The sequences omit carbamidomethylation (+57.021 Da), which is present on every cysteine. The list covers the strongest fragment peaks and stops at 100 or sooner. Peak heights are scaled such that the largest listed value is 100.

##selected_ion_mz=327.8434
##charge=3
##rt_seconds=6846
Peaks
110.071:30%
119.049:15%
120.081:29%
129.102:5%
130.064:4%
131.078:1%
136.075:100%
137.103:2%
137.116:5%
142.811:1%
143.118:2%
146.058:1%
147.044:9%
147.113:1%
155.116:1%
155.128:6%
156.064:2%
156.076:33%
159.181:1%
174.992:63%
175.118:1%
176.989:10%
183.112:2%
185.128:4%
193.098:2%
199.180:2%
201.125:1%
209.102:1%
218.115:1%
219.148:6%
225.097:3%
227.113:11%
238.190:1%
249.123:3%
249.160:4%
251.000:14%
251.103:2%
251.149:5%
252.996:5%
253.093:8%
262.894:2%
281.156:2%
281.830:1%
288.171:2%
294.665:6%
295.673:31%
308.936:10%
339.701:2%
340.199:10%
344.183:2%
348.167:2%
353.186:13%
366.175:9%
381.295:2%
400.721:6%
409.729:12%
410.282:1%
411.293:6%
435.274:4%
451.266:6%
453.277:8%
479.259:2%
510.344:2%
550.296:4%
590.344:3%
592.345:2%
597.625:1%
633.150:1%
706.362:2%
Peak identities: {"y1 +H": 156.076, "y2 +A": 227.113, "y3 +L": 340.199, "y4 +L": 453.277, "y5 +H": 590.344, "y5++": 295.673, "y6++ +D": 353.186, "y7++ +L": 409.729, "y2-H2O": 209.102, "y4-H2O": 435.274, "y6-H2O++": 344.183, "y7-H2O++": 400.721, "a2": 249.160, "internal LA": 185.128, "internal DH-CO": 225.097, "internal HL": 251.149, "internal DH": 253.093, "internal LDH": 366.175, "internal LDHL": 479.259, "H immonium": 110.071, "Y immonium": 136.075}
Rank 1: YLDHLLAH [confident, 99%]
PTMs: none; Chemical formula: C46H68N12O12; Calculated monoisotopic mass: 980.5080 Da; Matched intensity: 54%; Backbone bonds with an ion: 7 of 7; Protein: Phosphorylase b kinase regulatory subunit alpha, skeletal muscle isoform (PHKA1, P46020); Protein's organism: Homo sapiens; Precursor neutral mass: 980.508 Da

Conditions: The biological source of the sample is Homo sapiens. Recorded for this sample: material: FFPE prostate tissue; method: super-SILAC spike-in, SAX fractionation, Q Exactive. Fragmentation type: HCD.